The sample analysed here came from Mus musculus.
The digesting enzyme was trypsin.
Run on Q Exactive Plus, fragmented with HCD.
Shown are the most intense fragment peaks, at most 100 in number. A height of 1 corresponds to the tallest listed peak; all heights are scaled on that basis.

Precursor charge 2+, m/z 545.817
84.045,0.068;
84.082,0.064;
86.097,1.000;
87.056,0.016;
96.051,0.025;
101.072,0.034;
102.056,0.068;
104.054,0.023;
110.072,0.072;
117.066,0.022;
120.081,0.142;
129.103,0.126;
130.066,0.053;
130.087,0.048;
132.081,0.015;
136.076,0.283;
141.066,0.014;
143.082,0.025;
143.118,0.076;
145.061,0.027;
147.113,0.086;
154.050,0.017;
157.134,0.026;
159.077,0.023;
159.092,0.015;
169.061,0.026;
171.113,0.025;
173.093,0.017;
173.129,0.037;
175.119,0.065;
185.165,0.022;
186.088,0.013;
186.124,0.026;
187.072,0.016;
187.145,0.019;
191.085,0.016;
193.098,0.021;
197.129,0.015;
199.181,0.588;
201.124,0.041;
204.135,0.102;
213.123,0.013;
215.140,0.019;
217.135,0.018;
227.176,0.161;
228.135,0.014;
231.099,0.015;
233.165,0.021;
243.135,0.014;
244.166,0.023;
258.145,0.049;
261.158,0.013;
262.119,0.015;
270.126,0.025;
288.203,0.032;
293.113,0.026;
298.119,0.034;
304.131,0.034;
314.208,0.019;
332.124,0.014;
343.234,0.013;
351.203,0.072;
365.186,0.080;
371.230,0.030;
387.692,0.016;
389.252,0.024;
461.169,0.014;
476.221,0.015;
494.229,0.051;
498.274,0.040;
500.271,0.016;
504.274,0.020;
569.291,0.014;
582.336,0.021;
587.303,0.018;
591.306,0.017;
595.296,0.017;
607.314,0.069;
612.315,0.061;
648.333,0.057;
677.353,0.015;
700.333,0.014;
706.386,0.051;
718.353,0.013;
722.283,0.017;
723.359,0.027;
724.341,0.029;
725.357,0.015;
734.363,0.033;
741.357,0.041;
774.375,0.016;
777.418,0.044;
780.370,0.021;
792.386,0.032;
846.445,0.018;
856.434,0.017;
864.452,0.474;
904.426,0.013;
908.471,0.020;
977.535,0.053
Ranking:
  IISAVIESMK (prob. 99%)
PTMs: none | Formula: C48H87N11O15S | Bond coverage: 8 of 9 | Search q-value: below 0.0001 | Neutral mass: 1089.619 Da
Interpreted peaks:
y1: 147.113
y3: 365.186
y4: 494.229
y5: 607.314
y6: 706.386
y7: 777.418
y8: 864.452
y9: 977.535
b2: 227.176
b3: 314.208
y1-H2O: 129.103
y1-NH3: 130.087
y4-H2O: 476.221
y8-H2O: 846.445
a2: 199.181
internal SA-H2O: 141.066
internal AV-CO: 143.118
internal SA: 159.077
internal AV: 171.113
internal IS-CO: 173.129
internal IS: 201.124
internal IE-CO: 215.140
internal IE: 243.135
internal SAV: 258.145
internal ISAV: 371.230
immonium E-H2O: 84.045
immonium K-NH3: 84.082
immonium L/I: 86.097
immonium E: 102.056
immonium M: 104.054